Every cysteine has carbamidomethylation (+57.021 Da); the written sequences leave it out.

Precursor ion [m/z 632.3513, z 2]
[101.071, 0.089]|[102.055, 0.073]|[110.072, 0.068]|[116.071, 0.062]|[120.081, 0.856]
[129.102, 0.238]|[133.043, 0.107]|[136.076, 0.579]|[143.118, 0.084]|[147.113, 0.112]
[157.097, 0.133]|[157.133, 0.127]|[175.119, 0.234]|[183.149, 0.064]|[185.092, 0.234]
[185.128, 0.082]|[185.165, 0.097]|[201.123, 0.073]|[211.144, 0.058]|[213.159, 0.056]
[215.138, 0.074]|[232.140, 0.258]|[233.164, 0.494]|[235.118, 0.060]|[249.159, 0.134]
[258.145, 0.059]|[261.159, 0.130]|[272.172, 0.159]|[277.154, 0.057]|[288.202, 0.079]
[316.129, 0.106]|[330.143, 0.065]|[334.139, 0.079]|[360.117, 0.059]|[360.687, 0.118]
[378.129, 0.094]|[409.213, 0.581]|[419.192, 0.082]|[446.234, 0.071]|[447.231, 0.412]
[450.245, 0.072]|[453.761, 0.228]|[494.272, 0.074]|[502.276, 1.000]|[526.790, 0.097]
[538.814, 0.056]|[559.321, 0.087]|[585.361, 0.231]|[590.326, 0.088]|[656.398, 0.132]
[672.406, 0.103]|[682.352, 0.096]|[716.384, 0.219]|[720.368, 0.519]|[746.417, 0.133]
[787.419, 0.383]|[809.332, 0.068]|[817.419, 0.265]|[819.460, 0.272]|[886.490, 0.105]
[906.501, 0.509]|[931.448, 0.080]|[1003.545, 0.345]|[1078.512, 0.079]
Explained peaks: 502.28 y9^2, 120.08 F immonium, 136.08 Y immonium, 906.50 y8, 233.16 a2, 1003.55 y9, 819.46 y7, 129.10 y1-H2O, 585.36 y5, 656.40 y6, 261.16 b2, 147.11 y1, 419.19 internal PSYA, 102.06 E immonium, 258.15 y2-H2O
ID: FLPSYAPIVEK 99%
Modifications: none; Molecular formula: C62H94N12O16; Calculated monoisotopic mass: 1262.6911 Da; Precursor error: -2.4 ppm; Matched intensity: 43%; Backbone bonds with an ion: 6 of 10; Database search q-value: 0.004; Measured neutral mass: 1262.688 Da; Peptide ends: one end was not made by the enzyme; Stretches of unproven order: F1-L2, P7-E10

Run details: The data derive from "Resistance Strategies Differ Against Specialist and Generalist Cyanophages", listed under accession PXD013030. Sample details: organism: Synechococcus; treatment: cyanophage infection. Proteins were digested with trypsin. The fragmentation method was HCD, and the measurements were made on Q Exactive.